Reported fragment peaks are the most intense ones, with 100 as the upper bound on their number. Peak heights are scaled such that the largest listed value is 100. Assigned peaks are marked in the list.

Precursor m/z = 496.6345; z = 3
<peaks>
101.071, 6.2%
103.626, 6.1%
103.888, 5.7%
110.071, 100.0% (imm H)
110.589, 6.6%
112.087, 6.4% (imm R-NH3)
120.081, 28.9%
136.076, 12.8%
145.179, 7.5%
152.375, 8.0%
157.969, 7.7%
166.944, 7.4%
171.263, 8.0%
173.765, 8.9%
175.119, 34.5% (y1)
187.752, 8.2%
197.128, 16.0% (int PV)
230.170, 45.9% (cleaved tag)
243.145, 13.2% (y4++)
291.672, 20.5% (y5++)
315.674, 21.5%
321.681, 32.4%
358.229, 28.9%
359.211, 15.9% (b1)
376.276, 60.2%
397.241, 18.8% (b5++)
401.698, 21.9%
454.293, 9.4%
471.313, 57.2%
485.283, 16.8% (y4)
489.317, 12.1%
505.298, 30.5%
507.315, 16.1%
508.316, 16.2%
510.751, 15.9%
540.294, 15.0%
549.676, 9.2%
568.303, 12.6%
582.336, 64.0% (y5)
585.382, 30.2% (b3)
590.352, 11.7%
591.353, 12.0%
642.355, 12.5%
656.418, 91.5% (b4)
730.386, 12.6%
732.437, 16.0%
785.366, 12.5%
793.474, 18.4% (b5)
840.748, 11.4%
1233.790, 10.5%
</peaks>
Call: [TMT6plex]-ELLAHLPPVNR
Confidence: almost certain
PTMs: a TMT 6/10/11-plex tag on the N-terminus
Calculated monoisotopic mass: 1486.8823 Da
Explained intensity: 46%
Bonds covered: 7 of 10
Species: Felis catus
Precursor neutral mass: 1486.882 Da
Residues the ladder does not order: P8-N10

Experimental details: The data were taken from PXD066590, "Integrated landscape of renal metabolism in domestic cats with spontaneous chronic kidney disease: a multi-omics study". Sample from Felis catus. Recorded for this sample: material: kidney medulla. Proteolysis was carried out with trypsin. Note that the instrument was Orbitrap Fusion Lumos.